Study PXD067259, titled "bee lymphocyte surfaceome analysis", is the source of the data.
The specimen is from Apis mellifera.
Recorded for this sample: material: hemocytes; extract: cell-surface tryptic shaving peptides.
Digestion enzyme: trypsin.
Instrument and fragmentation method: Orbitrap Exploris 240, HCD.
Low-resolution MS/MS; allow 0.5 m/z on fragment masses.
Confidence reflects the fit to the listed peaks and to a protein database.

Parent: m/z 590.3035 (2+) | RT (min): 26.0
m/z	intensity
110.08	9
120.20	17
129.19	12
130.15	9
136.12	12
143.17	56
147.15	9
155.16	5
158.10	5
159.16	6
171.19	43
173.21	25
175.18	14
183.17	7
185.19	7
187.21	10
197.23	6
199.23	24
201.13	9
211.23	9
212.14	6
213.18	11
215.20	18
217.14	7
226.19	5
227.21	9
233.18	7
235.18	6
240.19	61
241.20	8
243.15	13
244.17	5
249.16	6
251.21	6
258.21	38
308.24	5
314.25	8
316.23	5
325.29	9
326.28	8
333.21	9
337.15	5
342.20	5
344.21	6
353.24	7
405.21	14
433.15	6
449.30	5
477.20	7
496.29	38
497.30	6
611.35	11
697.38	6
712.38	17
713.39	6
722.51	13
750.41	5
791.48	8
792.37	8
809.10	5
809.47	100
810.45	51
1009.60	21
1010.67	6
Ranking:
* GISLPTDYTGR	99%
PTMs: none; Formula: C51H82N14O18; Mass error: -0.6 ppm; Share of listed intensity explained: 62%; Backbone bonds with an ion: 8 of 10; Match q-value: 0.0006; Protein match: Heterogeneous nuclear ribonucleoprotein H (727106, A0A7M7H0R9); Measured neutral mass: 1178.592 Da; Cleavage: one end was not made by the enzyme; Residues the ladder does not order: G1-I2, T9-G10
Identified fragments:
mz,ion
175.18,y1
333.21,y3
496.29,y4
611.35,y5
712.38,y6
809.47,y7
405.21,y7++
1009.60,y9
171.19,b2
258.21,b3
158.10,y1-NH3
215.20,y2-NH3
316.23,y3-NH3
791.48,y7-H2O
792.37,y7-NH3
240.19,b3-H2O
353.24,b4-H2O
143.17,a2
136.12,Imm-Y
497.30,y4 isotope
713.39,y6 isotope
810.45,y7 isotope
1010.67,y9 isotope